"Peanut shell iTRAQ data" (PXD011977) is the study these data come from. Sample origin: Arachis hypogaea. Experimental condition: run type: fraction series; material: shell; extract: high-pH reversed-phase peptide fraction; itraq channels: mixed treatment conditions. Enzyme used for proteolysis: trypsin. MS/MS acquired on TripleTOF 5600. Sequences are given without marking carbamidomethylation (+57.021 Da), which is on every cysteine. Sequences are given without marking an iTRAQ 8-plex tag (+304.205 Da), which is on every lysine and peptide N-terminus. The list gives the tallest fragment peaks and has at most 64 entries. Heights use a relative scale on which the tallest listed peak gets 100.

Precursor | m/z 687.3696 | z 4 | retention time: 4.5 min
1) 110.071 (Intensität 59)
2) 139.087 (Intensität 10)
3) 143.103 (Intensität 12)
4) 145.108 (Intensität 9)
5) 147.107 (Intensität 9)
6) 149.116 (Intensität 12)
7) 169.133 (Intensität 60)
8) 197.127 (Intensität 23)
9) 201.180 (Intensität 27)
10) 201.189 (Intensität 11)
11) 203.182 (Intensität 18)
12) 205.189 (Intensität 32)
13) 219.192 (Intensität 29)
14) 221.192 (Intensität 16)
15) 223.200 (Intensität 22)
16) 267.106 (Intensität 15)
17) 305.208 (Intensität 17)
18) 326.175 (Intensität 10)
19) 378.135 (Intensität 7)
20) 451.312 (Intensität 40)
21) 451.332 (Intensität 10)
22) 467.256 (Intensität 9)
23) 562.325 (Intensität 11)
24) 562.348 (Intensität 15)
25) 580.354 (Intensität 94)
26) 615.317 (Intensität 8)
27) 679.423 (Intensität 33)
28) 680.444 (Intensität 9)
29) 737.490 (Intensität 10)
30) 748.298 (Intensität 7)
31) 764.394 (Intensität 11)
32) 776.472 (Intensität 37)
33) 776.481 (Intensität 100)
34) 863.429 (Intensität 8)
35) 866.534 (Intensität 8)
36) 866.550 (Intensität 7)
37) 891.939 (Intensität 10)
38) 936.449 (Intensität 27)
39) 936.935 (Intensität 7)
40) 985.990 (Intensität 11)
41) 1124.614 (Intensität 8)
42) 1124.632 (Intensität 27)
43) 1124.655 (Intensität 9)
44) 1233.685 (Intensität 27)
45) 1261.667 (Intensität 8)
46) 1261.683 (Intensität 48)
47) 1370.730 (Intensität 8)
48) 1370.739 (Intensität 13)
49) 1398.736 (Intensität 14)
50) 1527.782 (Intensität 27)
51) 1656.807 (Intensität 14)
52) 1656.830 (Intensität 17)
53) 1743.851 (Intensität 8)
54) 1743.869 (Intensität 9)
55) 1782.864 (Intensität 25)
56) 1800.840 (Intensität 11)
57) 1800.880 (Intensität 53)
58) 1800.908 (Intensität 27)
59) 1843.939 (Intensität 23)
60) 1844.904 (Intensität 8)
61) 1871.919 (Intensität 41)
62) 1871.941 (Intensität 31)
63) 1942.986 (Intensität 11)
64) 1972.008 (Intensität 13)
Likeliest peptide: KEEEHHEESGAVPVEK 99%
Mods: only the fixed ones
Share of listed intensity explained: 56%
Cleavages seen: 13 of 15
Order not shown by the fragments: K1-E2
Peak assignments: 776.481: y4+, 580.354: y2+, 169.133: int. VP-CO, 110.071: imm(H), 1261.683: b5+, 451.312: y1+, 679.423: y3+, 1871.941: b11+, 1800.908: b10+, 1124.632: b4+, 1527.782: b7+, 936.449: b11++, 1782.864: b10-H2O+, 197.127: int. VP, 1656.830: b8+, 305.208: intact tag, 267.106: int. EH, 562.348: y2-H2O+, 1398.736: b6+, 764.394: b7++, 985.990: b12++, 891.939: b10-H2O++, 1743.869: b9+, 863.429: b9-H2O++, 866.550: b2+